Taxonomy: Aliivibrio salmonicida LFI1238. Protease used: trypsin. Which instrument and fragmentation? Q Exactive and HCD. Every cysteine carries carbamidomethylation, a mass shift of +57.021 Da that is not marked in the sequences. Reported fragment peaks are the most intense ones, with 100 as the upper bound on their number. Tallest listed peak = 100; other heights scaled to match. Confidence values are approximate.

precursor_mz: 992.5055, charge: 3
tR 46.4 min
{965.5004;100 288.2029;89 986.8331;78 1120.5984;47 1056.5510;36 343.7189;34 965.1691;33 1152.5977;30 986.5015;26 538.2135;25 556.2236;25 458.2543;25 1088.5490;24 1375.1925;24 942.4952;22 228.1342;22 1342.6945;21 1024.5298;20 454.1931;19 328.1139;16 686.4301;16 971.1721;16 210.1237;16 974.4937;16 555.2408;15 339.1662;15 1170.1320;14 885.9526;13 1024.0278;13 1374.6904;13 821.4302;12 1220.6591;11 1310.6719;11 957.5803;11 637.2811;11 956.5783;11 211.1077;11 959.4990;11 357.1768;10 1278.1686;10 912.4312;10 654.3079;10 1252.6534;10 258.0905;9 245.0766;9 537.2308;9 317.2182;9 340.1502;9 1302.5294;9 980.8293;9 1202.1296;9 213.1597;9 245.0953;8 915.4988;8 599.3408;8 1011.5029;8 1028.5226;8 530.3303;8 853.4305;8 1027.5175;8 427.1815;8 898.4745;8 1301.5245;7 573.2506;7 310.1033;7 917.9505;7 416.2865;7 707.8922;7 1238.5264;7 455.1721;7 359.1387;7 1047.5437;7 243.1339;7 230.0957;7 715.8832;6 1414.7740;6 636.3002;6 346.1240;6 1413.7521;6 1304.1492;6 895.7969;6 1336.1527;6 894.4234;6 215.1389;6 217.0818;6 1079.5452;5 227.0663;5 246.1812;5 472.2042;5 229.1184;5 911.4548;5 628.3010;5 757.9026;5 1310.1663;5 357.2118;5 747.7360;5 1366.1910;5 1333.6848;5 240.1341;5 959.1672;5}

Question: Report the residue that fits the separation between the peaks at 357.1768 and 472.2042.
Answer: Peak-to-peak difference 115.0274; matches aspartate (D), residue mass 115.0269.

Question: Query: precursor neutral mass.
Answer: The neutral mass is 2974.495 Da, from (m/z − 1.00728) × 3.

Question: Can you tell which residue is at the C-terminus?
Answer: The residue is arginine (R).

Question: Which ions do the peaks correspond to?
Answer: y2 +IR = 288.2029, y4 +IE = 530.3303, y5 +R = 686.4301, y5++ = 343.7189, y8 +GGD = 915.4988, y8++ = 458.2543, y13++ = 715.8832, y15++ +QM(ox) = 853.4305, y16++ +E = 917.9505, y17++ +L = 974.4937, y18++ +V = 1024.0278, y19++ +E = 1088.5490, y20++ +K = 1152.5977, y21++ +V = 1202.1296, y22++ +T = 1252.6534, y23++ +D = 1310.1663, y24++ +E = 1374.6904, b2 +QV = 228.1342, b3 +E = 357.1768, b4 +D = 472.2042, b5 +T = 573.2506, b9 = 1028.5226, y8-NH3 = 898.4745, y9-NH3 = 1027.5175, y12-NH3 = 1342.6945, y15-CH4SO++ = 821.4302, y16-CH4SO++ = 885.9526, y17-CH4SO++ = 942.4952, y19-CH4SO++ = 1056.5510, y19-H2O++ = 1079.5452, y20-CH4SO++ = 1120.5984, y21-CH4SO++ = 1170.1320, y22-CH4SO++ = 1220.6591, y23-CH4SO++ = 1278.1686, b2-H2O = 210.1237, b2-NH3 = 211.1077, b3-H2O = 339.1662, b3-NH3 = 340.1502, b4-H2O = 454.1931, b4-NH3 = 455.1721, b5-H2O = 555.2408, b5-NH3 = 556.2236, b6-H2O = 654.3079, b8-H2O = 911.4548, b8-NH3 = 912.4312, b9-NH3 = 1011.5029, b24-NH3++ = 1336.1527, parent-CH4SO+++ = 971.1721, parent-H2O+++ = 986.5015, parent-NH3+++ = 986.8331, int. VL = 213.1597, int. TL = 215.1389, int. DT = 217.0818, int. ED-H2O = 227.0663, int. VE = 229.1184, int. LE = 243.1339, int. ED = 245.0766, int. EDT-H2O = 328.1139, int. EDT = 346.1240, int. VKE = 357.2118, y18++ isotope = 1024.5298, y23++ isotope = 1310.6719, y24++ isotope = 1375.1925

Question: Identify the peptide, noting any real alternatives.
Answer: QVEDTVKEVLEQM(ox)ATTLEGGDRIEIR
Probability correct: 0.99

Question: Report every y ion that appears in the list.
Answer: y2, y4, y5, y8, y13, y15, y16, y17, y18, y19, y20, y21, y22, y23 and y24.

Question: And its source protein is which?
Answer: Integration host factor subunit beta (ihfB, B6EIY1), residues 21 to 46.